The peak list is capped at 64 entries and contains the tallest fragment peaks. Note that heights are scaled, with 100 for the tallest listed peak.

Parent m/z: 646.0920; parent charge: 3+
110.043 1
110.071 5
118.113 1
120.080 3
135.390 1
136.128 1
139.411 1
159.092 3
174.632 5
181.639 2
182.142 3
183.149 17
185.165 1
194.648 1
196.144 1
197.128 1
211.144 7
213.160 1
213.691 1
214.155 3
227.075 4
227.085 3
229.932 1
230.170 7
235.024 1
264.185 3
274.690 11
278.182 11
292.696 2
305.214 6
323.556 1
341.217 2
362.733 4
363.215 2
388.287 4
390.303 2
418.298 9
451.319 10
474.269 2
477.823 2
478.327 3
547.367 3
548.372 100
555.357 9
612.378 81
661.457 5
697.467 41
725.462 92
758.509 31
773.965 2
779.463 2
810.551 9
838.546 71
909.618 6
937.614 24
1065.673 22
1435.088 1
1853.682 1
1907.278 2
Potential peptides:
  (tmtpro)-IHGILVQLPLPK(tmtpro) (0.99)
Backbone bonds with an ion: 11 of 11 | Observed mass: 1935.254 Da
Matched peaks:
110.043 1 none
110.071 5 imm H
118.113 1 none
120.080 3 none
135.390 1 none
136.128 1 none
139.411 1 none
159.092 3 none
174.632 5 none
181.639 2 none
182.142 3 none
183.149 17 internal-LP-CO
185.165 1 internal-LV-CO
194.648 1 none
196.144 1 none
197.128 1 none
211.144 7 internal-LP
213.160 1 internal-LV
213.691 1 none
214.155 3 none
227.075 4 none
227.085 3 none
229.932 1 none
230.170 7 none
235.024 1 none
264.185 3 none
274.690 11 y2++
278.182 11 b2++
292.696 2 none
305.214 6 tag ion
323.556 1 none
341.217 2 internal-LVQ
362.733 4 none
363.215 2 none
388.287 4 none
390.303 2 a1
418.298 9 b1
451.319 10 y1
474.269 2 none
477.823 2 none
478.327 3 none
547.367 3 none
548.372 100 y2
555.357 9 b2
612.378 81 b3
661.457 5 y3
697.467 41 a4
725.462 92 b4
758.509 31 y4
773.965 2 none
779.463 2 none
810.551 9 a5
838.546 71 b5
909.618 6 a6
937.614 24 b6
1065.673 22 b7
1435.088 1 none
1853.682 1 none
1907.278 2 none

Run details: Proteins were proteolysed with trypsin. MS/MS acquired on Orbitrap Exploris 480. Note that fragments of known charge are reported as if singly charged.